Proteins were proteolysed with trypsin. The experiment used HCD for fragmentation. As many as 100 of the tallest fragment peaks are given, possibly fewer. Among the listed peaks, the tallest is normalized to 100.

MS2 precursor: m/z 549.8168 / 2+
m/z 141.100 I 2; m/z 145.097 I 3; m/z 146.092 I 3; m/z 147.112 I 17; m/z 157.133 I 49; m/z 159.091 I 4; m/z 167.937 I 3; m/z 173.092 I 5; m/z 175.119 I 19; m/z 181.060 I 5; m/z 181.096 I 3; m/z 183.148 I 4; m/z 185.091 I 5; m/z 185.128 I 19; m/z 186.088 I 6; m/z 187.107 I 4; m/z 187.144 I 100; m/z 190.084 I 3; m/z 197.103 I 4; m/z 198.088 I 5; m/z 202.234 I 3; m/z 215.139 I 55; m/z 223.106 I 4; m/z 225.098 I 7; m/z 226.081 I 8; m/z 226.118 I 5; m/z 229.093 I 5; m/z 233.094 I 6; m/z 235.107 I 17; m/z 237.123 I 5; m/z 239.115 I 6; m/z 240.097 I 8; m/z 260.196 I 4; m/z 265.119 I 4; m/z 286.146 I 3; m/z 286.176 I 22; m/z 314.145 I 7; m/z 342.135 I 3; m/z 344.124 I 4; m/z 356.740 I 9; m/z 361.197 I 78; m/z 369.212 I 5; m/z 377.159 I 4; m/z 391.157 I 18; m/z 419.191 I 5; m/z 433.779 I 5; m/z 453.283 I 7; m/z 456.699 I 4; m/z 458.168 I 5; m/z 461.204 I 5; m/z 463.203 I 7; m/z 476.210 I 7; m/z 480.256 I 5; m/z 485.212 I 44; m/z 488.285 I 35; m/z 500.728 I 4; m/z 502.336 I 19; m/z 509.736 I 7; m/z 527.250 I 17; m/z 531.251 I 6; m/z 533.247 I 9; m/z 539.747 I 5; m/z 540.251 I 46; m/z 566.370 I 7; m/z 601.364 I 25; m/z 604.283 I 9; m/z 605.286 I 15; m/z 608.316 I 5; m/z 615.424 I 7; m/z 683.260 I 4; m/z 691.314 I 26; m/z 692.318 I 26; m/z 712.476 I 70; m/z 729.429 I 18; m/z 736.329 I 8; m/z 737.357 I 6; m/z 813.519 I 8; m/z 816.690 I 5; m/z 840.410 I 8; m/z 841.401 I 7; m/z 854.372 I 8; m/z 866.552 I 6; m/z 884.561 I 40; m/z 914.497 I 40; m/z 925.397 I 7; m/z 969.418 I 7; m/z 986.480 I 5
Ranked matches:
- AIGQQIGGNLK	99%
Mods: none; Chemical formula: C47H83N15O15; Mass error: -0.2 ppm; Bonds covered: 6 of 10; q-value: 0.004; Stretches of unproven order: A1-I2, G3-Q4, G7-N9
Peak labels:
147.11,y1
260.20,y2
488.29,y5
601.36,y6
729.43,y7
914.50,y9
185.13,b2
480.26,b5-H2O
157.13,a2